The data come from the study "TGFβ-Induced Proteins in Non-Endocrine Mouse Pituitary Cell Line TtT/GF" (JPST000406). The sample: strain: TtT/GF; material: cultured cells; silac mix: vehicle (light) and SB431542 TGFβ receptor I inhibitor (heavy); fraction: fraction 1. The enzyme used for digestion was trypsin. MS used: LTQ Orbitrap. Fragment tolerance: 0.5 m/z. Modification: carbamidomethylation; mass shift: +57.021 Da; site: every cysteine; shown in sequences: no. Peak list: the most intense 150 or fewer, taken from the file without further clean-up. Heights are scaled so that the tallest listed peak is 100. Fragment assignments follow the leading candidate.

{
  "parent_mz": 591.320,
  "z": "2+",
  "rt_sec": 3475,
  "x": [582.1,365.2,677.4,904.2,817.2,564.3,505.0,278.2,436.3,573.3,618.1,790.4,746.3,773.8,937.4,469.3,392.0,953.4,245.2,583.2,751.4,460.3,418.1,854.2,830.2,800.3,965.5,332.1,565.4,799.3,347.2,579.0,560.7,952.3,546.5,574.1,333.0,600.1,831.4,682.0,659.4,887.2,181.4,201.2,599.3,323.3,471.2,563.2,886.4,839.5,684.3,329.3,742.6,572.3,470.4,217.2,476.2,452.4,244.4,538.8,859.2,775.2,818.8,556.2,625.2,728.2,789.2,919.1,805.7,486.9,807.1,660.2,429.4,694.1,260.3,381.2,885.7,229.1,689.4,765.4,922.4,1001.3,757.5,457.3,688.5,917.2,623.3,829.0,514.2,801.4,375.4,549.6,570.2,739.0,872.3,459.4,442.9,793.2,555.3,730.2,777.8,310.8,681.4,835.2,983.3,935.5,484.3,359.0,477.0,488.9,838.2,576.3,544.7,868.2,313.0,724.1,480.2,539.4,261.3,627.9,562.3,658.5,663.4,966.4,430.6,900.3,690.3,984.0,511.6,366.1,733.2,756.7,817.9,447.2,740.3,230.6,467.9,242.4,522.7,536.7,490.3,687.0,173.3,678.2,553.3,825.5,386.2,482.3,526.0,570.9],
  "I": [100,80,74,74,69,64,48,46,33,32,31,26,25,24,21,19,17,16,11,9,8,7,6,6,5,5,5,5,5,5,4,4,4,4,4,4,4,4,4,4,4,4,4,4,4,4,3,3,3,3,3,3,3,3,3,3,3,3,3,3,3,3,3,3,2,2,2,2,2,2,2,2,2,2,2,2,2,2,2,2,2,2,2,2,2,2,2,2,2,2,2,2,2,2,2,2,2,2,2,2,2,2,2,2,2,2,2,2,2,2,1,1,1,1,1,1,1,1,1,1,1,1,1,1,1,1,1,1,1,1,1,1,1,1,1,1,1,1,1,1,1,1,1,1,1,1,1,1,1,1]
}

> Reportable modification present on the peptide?
Yes. Present: a heavy SILAC label on R10.

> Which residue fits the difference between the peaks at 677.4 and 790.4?
A gap of 113.0 fits leucine or isoleucine (L/I), residue mass 113.1.

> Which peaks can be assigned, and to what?
m/z 245.2: b(2)+
m/z 278.2: y(2)+
m/z 365.2: y(3)+
m/z 366.1: y(3)+ isotope
m/z 392.0: b(3)+
m/z 418.1: y(4)-H2O+
m/z 436.3: y(4)+
m/z 469.3: y(8)++
m/z 505.0: b(4)+
m/z 564.3: y(5)+
m/z 565.4: y(5)+ isotope
m/z 582.1: prec-H2O++
m/z 618.1: b(5)+
m/z 659.4: y(6)-H2O+
m/z 677.4: y(6)+
m/z 678.2: y(6)+ isotope
m/z 728.2: b(6)-H2O+
m/z 746.3: b(6)+
m/z 790.4: y(7)+
m/z 799.3: b(7)-H2O+
m/z 800.3: b(7)-NH3+
m/z 801.4: b(7)-NH3+ isotope
m/z 817.2: b(7)+
m/z 886.4: b(8)-H2O+
m/z 904.2: b(8)+
m/z 937.4: y(8)+
m/z 1001.3: b(9)+

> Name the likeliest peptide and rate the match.
DEFLIQASPR(+6) - 99%

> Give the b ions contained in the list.
b2, b3, b4, b5, b6, b7, b8 and b9.

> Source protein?
Ras-related protein Rab-7a (Rab7a, P51150), residues 104 to 113.

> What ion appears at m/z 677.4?
m/z 677.4 is identified as y(6)+, representing the last 6 residues (IQASPR), charge 1+.